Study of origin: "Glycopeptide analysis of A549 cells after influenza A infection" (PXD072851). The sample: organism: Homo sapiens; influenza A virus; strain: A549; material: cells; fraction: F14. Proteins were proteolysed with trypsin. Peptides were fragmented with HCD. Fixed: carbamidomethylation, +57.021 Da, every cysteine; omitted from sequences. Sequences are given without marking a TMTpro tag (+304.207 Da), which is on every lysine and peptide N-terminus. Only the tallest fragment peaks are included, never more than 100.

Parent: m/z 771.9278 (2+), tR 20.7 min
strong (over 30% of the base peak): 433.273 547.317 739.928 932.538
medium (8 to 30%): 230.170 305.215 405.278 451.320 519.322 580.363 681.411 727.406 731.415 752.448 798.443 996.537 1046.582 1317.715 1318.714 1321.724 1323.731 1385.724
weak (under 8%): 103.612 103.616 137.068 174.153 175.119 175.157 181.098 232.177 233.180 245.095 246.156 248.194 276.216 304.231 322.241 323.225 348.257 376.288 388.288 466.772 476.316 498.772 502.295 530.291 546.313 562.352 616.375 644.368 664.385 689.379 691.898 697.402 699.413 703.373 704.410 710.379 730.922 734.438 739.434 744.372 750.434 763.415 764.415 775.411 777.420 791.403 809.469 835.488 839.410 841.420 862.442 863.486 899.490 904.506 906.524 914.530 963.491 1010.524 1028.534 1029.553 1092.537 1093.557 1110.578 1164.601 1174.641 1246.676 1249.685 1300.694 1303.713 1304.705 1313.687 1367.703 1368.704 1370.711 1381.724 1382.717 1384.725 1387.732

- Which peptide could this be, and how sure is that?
  QNPM[Oxidation]ATEK (0.99)

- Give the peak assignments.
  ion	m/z
whole tag	305.215
a1	405.278
b1	433.273
y1	451.320
y6-CH4SO^2	466.772
y6^2	498.772
a2	519.322
b2-NH3	530.291
b2	547.317
y2-H2O	562.352
y2	580.363
a3	616.375
b3	644.368
y3-NH3	664.385
y3	681.411
b4-CH4SO	727.406
y4-H2O	734.438
prec-CH4SO^2	739.928
y4	752.448
prec-NH3^2	763.415
b4	791.403
b5-CH4SO	798.443
y5-CH4SO	835.488
b5	862.442
y5	899.490
y6-CH4SO	932.538
b6	963.491
y6	996.537
b7-CH4SO	1028.534
y7-CH4SO	1046.582
b7	1092.537
y7-NH3	1093.557
y7	1110.578

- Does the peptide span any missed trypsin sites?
  Missed sites: 0.

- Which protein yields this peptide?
  Sister chromatid cohesion protein PDS5 homolog A (PDS5A, Q29RF7, Homo sapiens), residues 985 to 992.